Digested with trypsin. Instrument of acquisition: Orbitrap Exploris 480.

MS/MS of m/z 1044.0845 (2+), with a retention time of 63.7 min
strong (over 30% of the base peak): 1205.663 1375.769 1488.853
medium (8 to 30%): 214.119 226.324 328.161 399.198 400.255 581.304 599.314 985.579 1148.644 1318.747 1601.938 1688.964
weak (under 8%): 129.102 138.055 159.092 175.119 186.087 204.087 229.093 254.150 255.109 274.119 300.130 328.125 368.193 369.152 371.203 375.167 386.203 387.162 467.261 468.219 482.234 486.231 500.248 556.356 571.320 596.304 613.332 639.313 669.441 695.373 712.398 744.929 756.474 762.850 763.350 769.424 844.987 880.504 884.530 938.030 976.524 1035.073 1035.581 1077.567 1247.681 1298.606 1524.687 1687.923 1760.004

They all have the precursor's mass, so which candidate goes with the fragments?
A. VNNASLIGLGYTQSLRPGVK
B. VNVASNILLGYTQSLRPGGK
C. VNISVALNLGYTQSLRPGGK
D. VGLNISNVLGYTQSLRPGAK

A
For the b and y ions, the match counts are 25 for A, 1 for B, 1 for C and 0 for D.

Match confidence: 0.99
Interpreted peaks: 1375.77 (y13) | 1205.66 (y11) | 1488.85 (y14) | 1688.96 (y16) | 1318.75 (y12) | 1601.94 (y15) | 985.58 (y9) | 581.30 (b6-H2O) | 328.16 (b3) | 400.26 (y4) | 214.12 (b2) | 1148.64 (y10) | 599.31 (b6) | 399.20 (b4) | 756.47 (y7) | 300.13 (internal NNA) | 229.09 (internal NN) | 884.53 (y8) | 1687.92 (b16) | 556.36 (y5) | 468.22 (b5-H2O) | 486.23 (b5) | 129.10 (y1-H2O) | 695.37 (b7-NH3) | 744.93 (y14++) | 571.32 (a6) | 1035.58 (parent-H2O++ M+1) | 769.42 (b8) | 712.40 (b7) | 386.20 (internal NASL) | 669.44 (y6) | 254.15 (internal PGV) | 1760.00 (y17) | 844.99 (y16++) | 186.09 (internal NA) | 880.50 (y17++) | 387.16 (internal NNAS) | 371.20 (a4) | 1035.07 (parent-H2O++)